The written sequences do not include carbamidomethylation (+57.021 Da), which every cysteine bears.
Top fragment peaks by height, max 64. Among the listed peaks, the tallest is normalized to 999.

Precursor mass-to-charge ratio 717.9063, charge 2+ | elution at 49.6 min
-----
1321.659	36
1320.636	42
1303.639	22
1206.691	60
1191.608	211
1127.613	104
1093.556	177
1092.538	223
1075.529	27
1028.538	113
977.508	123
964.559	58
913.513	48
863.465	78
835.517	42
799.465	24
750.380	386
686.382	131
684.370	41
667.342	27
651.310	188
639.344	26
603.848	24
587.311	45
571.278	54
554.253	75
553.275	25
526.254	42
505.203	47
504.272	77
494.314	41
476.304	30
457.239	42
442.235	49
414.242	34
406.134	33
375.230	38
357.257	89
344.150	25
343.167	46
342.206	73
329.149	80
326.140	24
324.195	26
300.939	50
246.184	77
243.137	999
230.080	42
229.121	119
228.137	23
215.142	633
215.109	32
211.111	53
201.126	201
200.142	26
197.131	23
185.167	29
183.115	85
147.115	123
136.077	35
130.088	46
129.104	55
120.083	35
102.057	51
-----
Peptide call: EVLEEDLIHPLK, firm, 99%
Modifications: none
Elemental formula: C65H107N15O21
Precursor error: +14.9 ppm
Matched intensity: 18%
Bonds covered: 7 of 11
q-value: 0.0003
Source protein: Stage 0 sporulation family protein (RAK27_12015, A0AAW9K0I5)
Residues: 50-61
Protein's organism: Carnobacterium maltaromaticum
Neutral mass: 1433.798 Da
Residues whose order the peaks leave open: E1-V2, D6-I8, P10-L11
Peak annotations:
a2: 201.13
y1: 147.12
b2: 229.12
y3: 357.26
b3: 342.21
y10: 1206.69
y8: 964.56
y1-H2O: 129.10
b2-H2O: 211.11
a1: 102.06
y1-NH3: 130.09
y7: 835.52
y4: 494.31
y4-H2O: 476.30
b3-H2O: 324.20
y10²⁺: 603.85
Apparently also in the isolation window: IEVDNIVM[Oxidation]EEVK [z=2] - b2 243.14, y2 246.18, y3 375.23, b4 457.24, y4 504.27, b5 571.28, y5 651.31, b6 684.37, y6 750.38, y7 863.47, y8 977.51, y9 1092.54, y10 1191.61

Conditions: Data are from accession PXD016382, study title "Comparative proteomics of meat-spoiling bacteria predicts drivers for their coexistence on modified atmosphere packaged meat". Conditions of this sample: material: bacterial cells; medium: meat simulation medium; time: exponential growth phase. The digestion used trypsin. Setup: Q Exactive HF-X, HCD.